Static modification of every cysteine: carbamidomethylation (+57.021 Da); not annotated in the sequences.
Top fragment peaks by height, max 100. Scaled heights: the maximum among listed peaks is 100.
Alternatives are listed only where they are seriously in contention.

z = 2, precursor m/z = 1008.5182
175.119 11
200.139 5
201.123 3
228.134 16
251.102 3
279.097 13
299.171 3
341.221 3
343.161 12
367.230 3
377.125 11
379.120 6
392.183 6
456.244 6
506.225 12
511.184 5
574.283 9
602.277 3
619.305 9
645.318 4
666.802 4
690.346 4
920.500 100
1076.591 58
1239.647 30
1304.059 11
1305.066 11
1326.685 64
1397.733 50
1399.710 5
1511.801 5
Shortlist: {"YDLNLASYGVPGLTFMVR": "99%"}
Modified residues: none; Molecular formula: C93H142N22O26S; Monoisotopic mass: 2015.0186 Da; Precursor error: +1.6 ppm; Matched intensity: 84%; Backbone bonds with an ion: 9 of 17; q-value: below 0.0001
Ions assigned:
m/z 175.12: y1+
m/z 200.14: internal-LN-CO
m/z 228.13: internal-LN
m/z 251.10: a2+
m/z 279.10: b2+
m/z 299.17: internal-NLA
m/z 343.16: internal-DLN
m/z 392.18: b3+
m/z 456.24: internal-DLNL
m/z 506.23: b4+
m/z 602.28: b5-NH3+
m/z 619.31: b5+
m/z 690.35: b6+
m/z 920.50: y8+
m/z 1076.59: y10+
m/z 1239.65: y11+
m/z 1326.69: y12+
m/z 1397.73: y13+

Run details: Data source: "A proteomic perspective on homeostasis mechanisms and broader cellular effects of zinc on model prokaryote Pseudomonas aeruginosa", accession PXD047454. The sample was sourced from Pseudomonas aeruginosa PAO1. Conditions of this sample: material: cells; medium: M9 minimal medium; time: 16 h (mid-log phase). The sample was digested using trypsin. Instrument for these spectra: Q Exactive.